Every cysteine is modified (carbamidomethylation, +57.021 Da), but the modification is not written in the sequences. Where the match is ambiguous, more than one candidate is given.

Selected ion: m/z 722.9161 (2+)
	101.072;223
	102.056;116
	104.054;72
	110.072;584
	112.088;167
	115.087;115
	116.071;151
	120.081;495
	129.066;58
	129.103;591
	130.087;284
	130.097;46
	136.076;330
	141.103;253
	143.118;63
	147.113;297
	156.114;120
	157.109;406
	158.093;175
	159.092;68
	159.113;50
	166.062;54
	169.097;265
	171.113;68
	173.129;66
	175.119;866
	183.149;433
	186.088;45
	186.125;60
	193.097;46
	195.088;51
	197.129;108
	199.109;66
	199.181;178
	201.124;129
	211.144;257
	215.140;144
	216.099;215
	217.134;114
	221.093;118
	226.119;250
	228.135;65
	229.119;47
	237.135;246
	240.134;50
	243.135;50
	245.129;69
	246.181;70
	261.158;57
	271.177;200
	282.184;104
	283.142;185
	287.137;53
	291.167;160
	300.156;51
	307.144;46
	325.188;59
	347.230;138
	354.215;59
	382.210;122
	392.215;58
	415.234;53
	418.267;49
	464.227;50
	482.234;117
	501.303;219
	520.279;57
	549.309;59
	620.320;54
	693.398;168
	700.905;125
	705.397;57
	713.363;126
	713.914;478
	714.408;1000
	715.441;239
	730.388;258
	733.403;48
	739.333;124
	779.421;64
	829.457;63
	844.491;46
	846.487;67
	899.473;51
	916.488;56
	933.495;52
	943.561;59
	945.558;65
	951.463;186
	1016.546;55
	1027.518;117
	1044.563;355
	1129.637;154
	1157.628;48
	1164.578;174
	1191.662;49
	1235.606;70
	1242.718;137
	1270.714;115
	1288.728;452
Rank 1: RPFTVEVSQILR (firm)
Elemental formula: C65H109N19O18
Theoretical neutral mass: 1443.8198 Da
Error: -1.5 ppm
Explained intensity: 43%
Cleavages seen: 10 of 11
Protein: MSP domain-containing protein (NCU08956, Q1K6L0)
Neutral mass: 1443.818 Da
Fragment matches:
714.408,precursor-NH3^2
175.119,y1
120.081,immonium F
713.914,precursor-H2O^2
1288.728,y11
157.109,y1-H2O
1044.563,b9
730.388,b6
237.135,b2-NH3
715.441,y6
101.072,immonium Q
271.177,y2-NH3
158.093,y1-NH3
112.088,immonium R-NH3
1129.637,a10
1242.718,a11
713.363,b6-NH3
1027.518,b9-NH3
102.056,immonium E
1270.714,b11
829.457,b7
943.561,y8
916.488,b8
1016.546,a9
415.234,b7^2
899.473,b8-NH3
1191.662,y10
1157.628,b10
844.491,y7

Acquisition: The sample was sourced from Neurospora crassa. Sample conditions: strain: FGSC 2489; genotype: wild type; medium: Vogel's salts, pre-grown on 2% sucrose; treatment: D-galacturonic acid + L-rhamnose; dose: 1 mM each; time: 2 minute. Cleavage enzyme: trypsin. Instrument of acquisition: Q Exactive.